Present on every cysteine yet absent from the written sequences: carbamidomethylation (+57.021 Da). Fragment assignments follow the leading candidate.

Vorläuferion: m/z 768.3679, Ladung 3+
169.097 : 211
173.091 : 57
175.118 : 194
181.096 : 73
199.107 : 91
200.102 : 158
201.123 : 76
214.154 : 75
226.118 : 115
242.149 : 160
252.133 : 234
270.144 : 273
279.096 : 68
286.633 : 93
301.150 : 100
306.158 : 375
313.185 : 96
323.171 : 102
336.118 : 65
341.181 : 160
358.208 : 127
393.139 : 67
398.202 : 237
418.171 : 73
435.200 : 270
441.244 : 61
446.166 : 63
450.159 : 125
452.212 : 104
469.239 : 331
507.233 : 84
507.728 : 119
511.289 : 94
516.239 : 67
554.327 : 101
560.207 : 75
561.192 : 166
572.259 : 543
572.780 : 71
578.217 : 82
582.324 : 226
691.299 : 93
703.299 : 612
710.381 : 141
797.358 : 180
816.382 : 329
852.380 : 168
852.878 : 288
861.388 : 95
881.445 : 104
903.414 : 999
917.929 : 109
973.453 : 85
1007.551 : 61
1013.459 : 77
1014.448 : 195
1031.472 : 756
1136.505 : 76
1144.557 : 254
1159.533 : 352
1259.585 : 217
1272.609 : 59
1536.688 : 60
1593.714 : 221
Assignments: 169.097 b2, 173.091 TA internal, 175.118 y1, 181.096 PT-H2O internal, 199.107 PT internal, 200.102 AQ internal, 201.123 SL internal, 242.149 a3, 252.133 b3-H2O, 270.144 b3, 279.096 YD internal, 286.633 y4²⁺, 301.150 TAQ internal, 306.158 y2, 313.185 a4, 323.171 b4-H2O, 336.118 GYD internal, 341.181 b4, 393.139 GGYD internal, 398.202 PTAQ internal, 418.171 y3-NH3, 435.200 y3, 441.244 a5, 452.212 b5-NH3, 469.239 b5, 511.289 PTAQI internal, 554.327 a6, 572.259 y4, 572.780 y9²⁺, 582.324 b6, 710.381 b7, 797.358 y14²⁺, 852.380 y15-H2O²⁺, 852.878 y15-NH3²⁺, 861.388 y15²⁺, 881.445 b10, 917.929 y16²⁺, 973.453 y17-NH3²⁺, 1144.557 y9, 1159.533 b12, 1259.585 y10, 1536.688 y13, 1593.714 y14
Best candidate: APTAQIQGGGYDMQSLIHEMR (very high)
Modifications: none
Mass error: -0.7 ppm
Backbone bonds with an ion: 14 of 20
Measured neutral mass: 2302.082 Da
Residues the ladder does not order: A1-P2, M13-I17

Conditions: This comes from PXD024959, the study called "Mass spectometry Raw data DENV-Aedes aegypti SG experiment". Organisms in this study: Aedes aegypti and Dengue virus. Proteins were cut into peptides with trypsin.